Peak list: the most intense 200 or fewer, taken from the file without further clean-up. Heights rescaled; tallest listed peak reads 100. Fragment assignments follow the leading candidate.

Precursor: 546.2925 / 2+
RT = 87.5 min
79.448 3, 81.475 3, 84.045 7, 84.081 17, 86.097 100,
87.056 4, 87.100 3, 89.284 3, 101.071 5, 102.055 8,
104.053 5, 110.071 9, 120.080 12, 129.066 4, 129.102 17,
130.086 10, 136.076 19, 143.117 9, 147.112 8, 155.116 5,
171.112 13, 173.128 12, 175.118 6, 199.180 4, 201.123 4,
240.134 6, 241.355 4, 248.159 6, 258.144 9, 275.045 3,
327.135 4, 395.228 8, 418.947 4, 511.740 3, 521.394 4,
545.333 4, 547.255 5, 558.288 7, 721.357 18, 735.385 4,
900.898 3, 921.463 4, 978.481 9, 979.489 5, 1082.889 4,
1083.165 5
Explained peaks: 86.097 imm(L/I), 136.076 imm(Y), 721.357 y5+, 84.081 imm(K-NH3), 129.102 y1-H2O+, 171.112 b2+, 120.080 imm(F), 173.128 internal SL-CO, 130.086 y1-NH3+, 258.144 b3+, 978.481 y8+, 143.117 a2+, 395.228 y3+, 147.112 y1+, 558.288 y4+, 240.134 b3-H2O+, 248.159 y2+, 979.489 y8+ isotope, 921.463 y7+, 327.135 internal YY, 201.123 internal SL, 87.100 imm(L/I) isotope
Putative peptide: LGSLYYFTK
How sure: 99%
PTMs: none | Formula: C54H78N10O14 | Share of listed intensity explained: 73% | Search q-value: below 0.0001 | Protein's organism: Bacillus atrophaeus | Observed mass: 1090.570 Da

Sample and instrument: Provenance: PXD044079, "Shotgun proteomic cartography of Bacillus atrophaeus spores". Sample source (organism): Bacillus atrophaeus ATCC 9372. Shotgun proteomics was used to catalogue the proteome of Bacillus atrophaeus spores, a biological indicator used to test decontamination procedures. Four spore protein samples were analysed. Sample conditions: strain: ATCC 9372; material: spores; extract: SDS-PAGE single band, trypsin digest. For digestion, trypsin was used. Acquired on Q Exactive HF.